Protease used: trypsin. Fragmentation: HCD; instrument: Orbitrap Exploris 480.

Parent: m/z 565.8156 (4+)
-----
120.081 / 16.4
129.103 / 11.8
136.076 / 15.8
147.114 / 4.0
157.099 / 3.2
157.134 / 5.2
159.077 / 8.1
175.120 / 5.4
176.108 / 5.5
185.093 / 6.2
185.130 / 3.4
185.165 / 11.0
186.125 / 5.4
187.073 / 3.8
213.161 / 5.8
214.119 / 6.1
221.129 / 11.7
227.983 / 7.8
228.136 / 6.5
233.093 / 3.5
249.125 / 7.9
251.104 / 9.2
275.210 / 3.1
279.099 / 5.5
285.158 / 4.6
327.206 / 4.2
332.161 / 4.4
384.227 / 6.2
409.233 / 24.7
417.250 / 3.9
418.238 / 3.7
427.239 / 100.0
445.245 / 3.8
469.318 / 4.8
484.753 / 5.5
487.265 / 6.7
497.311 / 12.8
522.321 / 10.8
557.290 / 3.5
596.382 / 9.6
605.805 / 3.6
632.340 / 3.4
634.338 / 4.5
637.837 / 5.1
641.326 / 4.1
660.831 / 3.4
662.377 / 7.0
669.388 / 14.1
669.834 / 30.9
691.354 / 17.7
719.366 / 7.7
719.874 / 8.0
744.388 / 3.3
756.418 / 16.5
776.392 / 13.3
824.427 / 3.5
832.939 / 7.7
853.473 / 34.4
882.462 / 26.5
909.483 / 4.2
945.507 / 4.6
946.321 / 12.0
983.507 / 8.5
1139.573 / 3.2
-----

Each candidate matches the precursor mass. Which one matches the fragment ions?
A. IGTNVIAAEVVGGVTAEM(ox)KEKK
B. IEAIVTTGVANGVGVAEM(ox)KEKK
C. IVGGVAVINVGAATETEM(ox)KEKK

C
Matched ions (b and y): 3 for A, 2 for B and 15 for C.

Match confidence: near certain, 99%
Matched peaks:
129.103	y1-H2O
147.114	y1
185.165	a2
213.161	b2
214.119	int. VGG
228.136	int. GVA
275.210	y2
285.158	int. GGVA
327.206	b4
384.227	int. INVG
469.318	a6
497.311	b6
596.382	b7
605.805	y10++
637.837	y12-CH4SO++
641.326	y11++
660.831	y12-H2O++
669.834	y12++
719.366	y13++
719.874	y13++ isotope
776.392	y14++
824.427	y15-NH3++
832.939	y15++
882.462	y16++
909.483	y7
1139.573	y9
Looks chimeric with: YDPSFLPHR, 2+, precursor 566.29. Ions: y1 175.120, b2 279.099, y3 409.233, y4 522.321, y5 669.388, y6 756.418, y7 853.473